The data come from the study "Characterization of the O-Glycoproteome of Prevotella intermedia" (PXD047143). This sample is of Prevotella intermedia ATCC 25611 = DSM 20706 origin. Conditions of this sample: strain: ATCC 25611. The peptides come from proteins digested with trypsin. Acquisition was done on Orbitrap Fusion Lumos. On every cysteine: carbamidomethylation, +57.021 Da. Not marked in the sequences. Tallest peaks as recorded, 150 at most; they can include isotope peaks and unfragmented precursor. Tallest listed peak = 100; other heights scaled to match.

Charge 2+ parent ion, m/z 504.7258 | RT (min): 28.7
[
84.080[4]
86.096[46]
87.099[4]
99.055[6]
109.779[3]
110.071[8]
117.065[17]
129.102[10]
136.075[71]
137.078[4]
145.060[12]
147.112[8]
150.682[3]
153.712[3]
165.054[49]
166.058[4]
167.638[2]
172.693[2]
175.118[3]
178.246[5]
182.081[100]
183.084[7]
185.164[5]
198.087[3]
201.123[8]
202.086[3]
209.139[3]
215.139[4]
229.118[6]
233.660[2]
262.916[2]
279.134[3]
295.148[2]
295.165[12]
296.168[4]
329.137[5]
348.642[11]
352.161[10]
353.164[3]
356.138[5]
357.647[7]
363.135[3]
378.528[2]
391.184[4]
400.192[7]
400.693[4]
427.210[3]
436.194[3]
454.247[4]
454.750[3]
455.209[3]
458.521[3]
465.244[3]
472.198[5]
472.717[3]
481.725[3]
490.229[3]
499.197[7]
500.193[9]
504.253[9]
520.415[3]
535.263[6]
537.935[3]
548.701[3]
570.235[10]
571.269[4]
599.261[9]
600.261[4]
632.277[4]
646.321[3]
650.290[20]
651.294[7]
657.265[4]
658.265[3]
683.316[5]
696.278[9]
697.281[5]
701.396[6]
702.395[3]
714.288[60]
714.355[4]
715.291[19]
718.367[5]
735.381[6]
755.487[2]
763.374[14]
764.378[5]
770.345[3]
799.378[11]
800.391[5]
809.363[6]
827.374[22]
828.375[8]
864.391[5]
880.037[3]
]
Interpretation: GSAM[+15.9949]HVDLY
Conf.: 0.99
PTMs: oxidation on M4 | Molecular formula: C43H65N11O15S | Monoisotopic mass: 1007.4382 Da | Neutral mass: 1007.437 Da | Specificity: one end was not made by the enzyme | Residues whose order the peaks leave open: G1-S2, A3-M4
Fragment annotation: y1 = 182.081, y2 = 295.165, y5 = 646.321, y7 = 864.391, b2 = 145.060, b4 = 363.135, b5 = 500.193, b6 = 599.261, b7 = 714.288, b7(2+) = 357.647, b8 = 827.374, y7-CH4SO = 800.391, b3-H2O = 198.087, b5-CH4SO = 436.194, b6-CH4SO = 535.263, b7-CH4SO = 650.290, b7-H2O = 696.278, b7-H2O(2+) = 348.642, b8-CH4SO = 763.374, b8-H2O = 809.363, a2 = 117.065, a5 = 472.198, a6 = 571.269, a8 = 799.378, int. DL-CO = 201.123, int. DL = 229.118, int. HVD = 352.161, int. AM[+15.9949]H = 356.138, int. AM[+15.9949]HV = 455.209, int. HVDL = 465.244, int. M[+15.9949]HVD = 499.197, imm. L/I = 86.096, imm. H = 110.071, imm. Y = 136.075, imm. L/I isotope = 87.099, imm. Y isotope = 137.078, y1 isotope = 183.084, y2 isotope = 296.168, int. HVD isotope = 353.164, b6 isotope = 600.261, b7-CH4SO isotope = 651.294, b7-H2O isotope = 697.281, b7 isotope = 715.291, b8-CH4SO isotope = 764.378, b8 isotope = 828.375